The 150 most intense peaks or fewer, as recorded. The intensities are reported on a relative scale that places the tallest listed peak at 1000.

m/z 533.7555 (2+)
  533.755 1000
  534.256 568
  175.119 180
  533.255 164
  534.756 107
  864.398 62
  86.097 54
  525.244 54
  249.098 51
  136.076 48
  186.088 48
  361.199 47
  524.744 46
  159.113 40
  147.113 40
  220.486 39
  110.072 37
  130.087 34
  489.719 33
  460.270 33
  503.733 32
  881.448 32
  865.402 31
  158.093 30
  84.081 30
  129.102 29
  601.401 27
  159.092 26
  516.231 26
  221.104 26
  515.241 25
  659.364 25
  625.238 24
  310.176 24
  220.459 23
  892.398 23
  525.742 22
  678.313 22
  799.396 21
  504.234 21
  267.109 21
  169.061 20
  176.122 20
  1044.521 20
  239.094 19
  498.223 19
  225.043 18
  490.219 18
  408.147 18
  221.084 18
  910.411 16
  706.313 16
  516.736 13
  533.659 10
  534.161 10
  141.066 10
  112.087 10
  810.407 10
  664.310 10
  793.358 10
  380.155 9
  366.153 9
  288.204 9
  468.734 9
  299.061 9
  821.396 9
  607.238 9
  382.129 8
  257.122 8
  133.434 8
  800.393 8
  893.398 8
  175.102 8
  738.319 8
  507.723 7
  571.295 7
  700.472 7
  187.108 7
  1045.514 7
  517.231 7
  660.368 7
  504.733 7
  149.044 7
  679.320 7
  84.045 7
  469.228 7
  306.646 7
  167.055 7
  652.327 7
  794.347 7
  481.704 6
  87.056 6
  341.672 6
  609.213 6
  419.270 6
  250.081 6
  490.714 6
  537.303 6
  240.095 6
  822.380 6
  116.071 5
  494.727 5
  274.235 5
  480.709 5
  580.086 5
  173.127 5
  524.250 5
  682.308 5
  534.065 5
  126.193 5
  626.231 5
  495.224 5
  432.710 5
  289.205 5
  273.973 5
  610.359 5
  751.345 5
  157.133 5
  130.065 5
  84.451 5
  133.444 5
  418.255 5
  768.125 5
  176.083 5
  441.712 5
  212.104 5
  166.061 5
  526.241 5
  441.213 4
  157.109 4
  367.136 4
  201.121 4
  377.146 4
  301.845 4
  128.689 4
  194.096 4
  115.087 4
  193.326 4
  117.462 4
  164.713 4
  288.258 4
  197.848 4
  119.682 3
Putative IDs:
1. ANAEAQVWR + a sodium ion in place of a proton (+21.982 Da) (site open) (prob. 0.90)
Labelled peaks: y1 (175.12), y2 (361.20), y3 (460.27), y5 (659.36), y7(2+) (441.21), b2 (186.09), b3 (257.12), b4 (408.15), b6 (607.24), b7 (706.31), b8 (892.40), y1-18 (157.11), y4-17 (571.30), y6-17 (793.36), y7-17 (864.40), y7-17(2+) (432.71), y8-17(2+) (489.72), b2-17 (169.06), a2 (158.09), a4 (380.16), parent-18(2+) (524.74), parent-17(2+) (525.24), parent(2+) (533.76), imm(Q-17) (84.05), imm(N) (87.06), imm(R-17) (112.09), imm(W) (159.09), y1+i (176.12), y7(2+)+i (441.71), y8-17(2+)+i (490.22), parent-17(2+)+i (525.74), parent-17(2+)+2i (526.24), parent(2+)+i (534.26), parent(2+)+2i (534.76), y5+i (660.37), y7-17+i (865.40), b8+i (893.40)

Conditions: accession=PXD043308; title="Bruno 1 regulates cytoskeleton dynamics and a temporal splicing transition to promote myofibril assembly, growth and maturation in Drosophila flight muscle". Sample origin: Drosophila melanogaster. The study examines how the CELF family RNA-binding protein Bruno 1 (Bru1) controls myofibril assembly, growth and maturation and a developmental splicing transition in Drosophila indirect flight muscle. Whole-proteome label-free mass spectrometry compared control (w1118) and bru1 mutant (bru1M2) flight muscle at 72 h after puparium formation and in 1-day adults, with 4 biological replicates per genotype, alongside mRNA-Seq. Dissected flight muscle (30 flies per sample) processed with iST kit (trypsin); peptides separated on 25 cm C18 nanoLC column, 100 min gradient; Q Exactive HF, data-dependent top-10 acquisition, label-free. For digestion, trypsin was used. Note that the data were acquired on Q Exactive HF with HCD fragmentation.